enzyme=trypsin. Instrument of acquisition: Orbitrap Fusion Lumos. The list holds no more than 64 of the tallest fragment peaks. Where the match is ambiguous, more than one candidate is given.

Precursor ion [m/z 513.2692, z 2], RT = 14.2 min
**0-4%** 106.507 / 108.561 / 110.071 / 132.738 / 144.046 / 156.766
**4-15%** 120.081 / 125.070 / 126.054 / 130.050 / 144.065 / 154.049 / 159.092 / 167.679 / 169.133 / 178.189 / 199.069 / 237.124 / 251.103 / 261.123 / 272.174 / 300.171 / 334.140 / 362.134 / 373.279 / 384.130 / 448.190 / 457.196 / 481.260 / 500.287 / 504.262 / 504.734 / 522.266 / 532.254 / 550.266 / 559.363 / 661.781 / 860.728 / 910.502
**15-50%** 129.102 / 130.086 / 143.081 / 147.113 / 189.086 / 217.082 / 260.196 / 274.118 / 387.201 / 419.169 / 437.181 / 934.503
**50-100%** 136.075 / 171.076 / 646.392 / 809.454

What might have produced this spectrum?
DTYSWLLK
P(correct): 99%

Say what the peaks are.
[(147.113, "y1+"), (260.196, "y2+"), (373.279, "y3+"), (559.363, "y4+"), (646.392, "y5+"), (809.454, "y6+"), (910.502, "y7+"), (217.082, "b2+"), (129.102, "y1-H2O+"), (130.086, "y1-NH3+"), (199.069, "b2-H2O+"), (362.134, "b3-H2O+"), (189.086, "a2+"), (504.262, "parent-H2O++"), (251.103, "YS internal"), (272.174, "WL-CO internal"), (274.118, "SW internal"), (300.171, "WL internal"), (387.201, "SWL internal"), (419.169, "YSW-H2O internal"), (437.181, "YSW internal"), (500.287, "SWLL internal"), (550.266, "YSWL internal"), (136.075, "imm. Y"), (159.092, "imm. W")]

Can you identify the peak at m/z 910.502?
You are looking at y7+ at m/z 910.502, which corresponds to the last 7 residues (TYSWLLK), charge 1+.

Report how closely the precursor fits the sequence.
The error is +0.9 ppm, given a calculated m/z of 513.2687.

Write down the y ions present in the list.
y1, y2, y3, y4, y5, y6 and y7.

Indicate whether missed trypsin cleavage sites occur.
None.